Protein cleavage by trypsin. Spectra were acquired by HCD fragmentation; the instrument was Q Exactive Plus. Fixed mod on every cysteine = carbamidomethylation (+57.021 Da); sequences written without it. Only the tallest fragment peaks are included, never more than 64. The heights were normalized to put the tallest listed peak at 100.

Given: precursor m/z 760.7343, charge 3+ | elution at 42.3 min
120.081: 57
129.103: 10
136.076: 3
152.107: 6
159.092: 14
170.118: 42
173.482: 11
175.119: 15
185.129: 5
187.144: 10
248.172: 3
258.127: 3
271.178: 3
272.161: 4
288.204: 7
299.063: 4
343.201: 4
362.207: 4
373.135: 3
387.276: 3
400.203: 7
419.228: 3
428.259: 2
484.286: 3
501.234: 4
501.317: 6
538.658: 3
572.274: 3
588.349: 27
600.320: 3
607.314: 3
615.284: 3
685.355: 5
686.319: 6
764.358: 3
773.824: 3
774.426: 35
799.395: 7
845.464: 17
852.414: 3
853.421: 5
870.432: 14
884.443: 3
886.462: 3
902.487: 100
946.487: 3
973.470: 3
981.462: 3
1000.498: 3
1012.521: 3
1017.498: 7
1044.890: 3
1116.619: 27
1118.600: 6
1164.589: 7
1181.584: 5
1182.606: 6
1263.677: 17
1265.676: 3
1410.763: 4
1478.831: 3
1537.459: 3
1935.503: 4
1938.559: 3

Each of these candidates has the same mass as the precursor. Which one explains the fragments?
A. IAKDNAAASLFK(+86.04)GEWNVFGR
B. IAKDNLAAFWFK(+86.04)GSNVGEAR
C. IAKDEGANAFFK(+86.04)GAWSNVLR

Choice C, IAKDEGANAFFK(+86.04)GAWSNVLR. Per candidate, the matched b and y ions number 3 for A, 3 for B and 19 for C.

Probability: 90%
Matched peaks: 120.081 [imm F], 159.092 [imm W], 175.119 [y1], 185.129 [b2], 271.178 [y2-NH3], 272.161 [internal K(+86.04)G], 288.204 [y2], 343.201 [internal K(+86.04)GA], 362.207 [internal FK(+86.04)], 373.135 [internal DEGA], 387.276 [y3], 400.203 [b8^2+], 419.228 [internal FK(+86.04)G], 428.259 [b4], 484.286 [y4-NH3], 501.317 [y4], 588.349 [y5], 685.355 [b7], 774.426 [y6], 799.395 [b8], 845.464 [y7], 852.414 [b9-H2O], 853.421 [b9-NH3], 870.432 [b9], 902.487 [y8], 1017.498 [b10], 1116.619 [y9], 1164.589 [b11], 1263.677 [y10], 1410.763 [y11]